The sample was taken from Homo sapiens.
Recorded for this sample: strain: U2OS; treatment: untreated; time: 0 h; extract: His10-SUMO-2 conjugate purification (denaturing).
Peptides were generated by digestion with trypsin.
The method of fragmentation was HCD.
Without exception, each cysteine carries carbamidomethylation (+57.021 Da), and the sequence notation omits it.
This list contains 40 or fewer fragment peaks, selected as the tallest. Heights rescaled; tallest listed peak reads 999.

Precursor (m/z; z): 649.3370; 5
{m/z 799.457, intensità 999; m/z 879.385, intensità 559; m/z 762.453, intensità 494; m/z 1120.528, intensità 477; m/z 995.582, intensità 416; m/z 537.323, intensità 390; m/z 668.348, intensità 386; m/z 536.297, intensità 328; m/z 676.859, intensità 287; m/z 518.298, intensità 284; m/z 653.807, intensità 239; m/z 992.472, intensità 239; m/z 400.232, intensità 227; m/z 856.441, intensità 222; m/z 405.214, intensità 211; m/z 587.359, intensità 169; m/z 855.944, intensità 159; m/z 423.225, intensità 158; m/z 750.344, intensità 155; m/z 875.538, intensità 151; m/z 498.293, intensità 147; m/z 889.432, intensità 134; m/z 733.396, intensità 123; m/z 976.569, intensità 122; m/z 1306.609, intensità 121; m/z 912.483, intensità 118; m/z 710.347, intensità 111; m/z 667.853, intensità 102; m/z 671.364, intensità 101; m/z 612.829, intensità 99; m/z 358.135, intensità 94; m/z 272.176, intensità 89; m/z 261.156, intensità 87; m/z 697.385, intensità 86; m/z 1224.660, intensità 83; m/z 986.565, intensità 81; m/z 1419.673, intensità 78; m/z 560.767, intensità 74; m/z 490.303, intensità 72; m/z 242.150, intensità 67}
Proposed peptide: VDRSYEELQWLLNMIQNDPVPYVRHK [90%]
Modifications: none; Chemical formula: C146H224N40O42S; Cleavages seen: 12 of 25; Protein match: Transcription initiation factor TFIID subunit 2 (TAF2, Q6P1X5); Residues: 900-925
Peak labels: internal LQ (242.15) | internal QND (358.14) | y6^2 (400.23) | y8^2 (498.29) | b9^2 (560.77) | y10^2 (612.83) | b10^2 (653.81) | y11-H2O^2 (667.85) | y11-NH3^2 (668.35) | y11^2 (676.86) | b11^2 (710.35) | y12^2 (733.40) | b6 (750.34) | y6 (799.46) | y14^2 (855.94) | y14^2 isotope (856.44) | b7 (879.39) | b14^2 (889.43) | y15^2 (912.48) | b8 (992.47) | y8 (995.58) | b9 (1120.53) | y10 (1224.66) | b10 (1306.61)